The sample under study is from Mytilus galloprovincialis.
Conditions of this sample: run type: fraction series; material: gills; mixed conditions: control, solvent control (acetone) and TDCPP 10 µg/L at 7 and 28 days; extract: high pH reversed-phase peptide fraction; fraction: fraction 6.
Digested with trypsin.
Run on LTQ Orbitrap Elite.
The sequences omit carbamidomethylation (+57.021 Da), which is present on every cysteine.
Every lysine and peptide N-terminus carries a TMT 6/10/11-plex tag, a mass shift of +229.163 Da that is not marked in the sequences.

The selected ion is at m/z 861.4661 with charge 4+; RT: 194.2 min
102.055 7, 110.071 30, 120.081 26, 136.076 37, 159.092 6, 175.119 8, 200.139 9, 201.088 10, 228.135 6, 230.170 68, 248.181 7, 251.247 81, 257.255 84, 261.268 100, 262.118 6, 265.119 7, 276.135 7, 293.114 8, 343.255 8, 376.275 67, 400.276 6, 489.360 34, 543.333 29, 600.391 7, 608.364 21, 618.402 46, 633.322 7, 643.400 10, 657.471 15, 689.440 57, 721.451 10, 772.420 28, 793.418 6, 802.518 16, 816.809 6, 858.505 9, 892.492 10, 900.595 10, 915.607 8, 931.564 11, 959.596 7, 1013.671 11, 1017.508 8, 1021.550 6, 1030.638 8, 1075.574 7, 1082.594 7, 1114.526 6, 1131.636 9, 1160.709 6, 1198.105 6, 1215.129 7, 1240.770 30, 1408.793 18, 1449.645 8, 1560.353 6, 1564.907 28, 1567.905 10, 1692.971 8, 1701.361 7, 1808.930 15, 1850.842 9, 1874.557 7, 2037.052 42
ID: LQTAEEDCKFQINIYEAEIAELK [90%]
Monoisotopic mass: 3441.8310 Da
Precursor error: +1.2 ppm
Backbone bonds with an ion: 10 of 22
Protein's organism: Mytilus galloprovincialis
Order taken from the database: Q2-A4, E5-Q11, I12-Y15, E16-A17
Fragment annotation:
102.055 7 immonium E, 110.071 30 n/a, 120.081 26 immonium F, 136.076 37 immonium Y, 159.092 6 n/a, 175.119 8 n/a, 200.139 9 n/a, 201.088 10 n/a, 228.135 6 n/a, 230.170 68 cleaved tag, 248.181 7 n/a, 251.247 81 n/a, 257.255 84 n/a, 261.268 100 n/a, 262.118 6 n/a, 265.119 7 n/a, 276.135 7 n/a, 293.114 8 n/a, 343.255 8 b1, 376.275 67 y1, 400.276 6 n/a, 489.360 34 y2, 543.333 29 n/a, 600.391 7 y3-H2O, 608.364 21 n/a, 618.402 46 y3, 633.322 7 int DCK, 643.400 10 b4, 657.471 15 n/a, 689.440 57 y4, 721.451 10 n/a, 772.420 28 n/a, 793.418 6 int CKFQ, 802.518 16 y5, 816.809 6 n/a, 858.505 9 n/a, 892.492 10 n/a, 900.595 10 n/a, 915.607 8 n/a, 931.564 11 y6, 959.596 7 n/a, 1013.671 11 n/a, 1017.508 8 n/a, 1021.550 6 n/a, 1030.638 8 n/a, 1075.574 7 n/a, 1082.594 7 n/a, 1114.526 6 n/a, 1131.636 9 y8, 1160.709 6 n/a, 1198.105 6 n/a, 1215.129 7 n/a, 1240.770 30 n/a, 1408.793 18 n/a, 1449.645 8 n/a, 1560.353 6 n/a, 1564.907 28 n/a, 1567.905 10 n/a, 1692.971 8 n/a, 1701.361 7 n/a, 1808.930 15 b11, 1850.842 9 n/a, 1874.557 7 n/a, 2037.052 42 n/a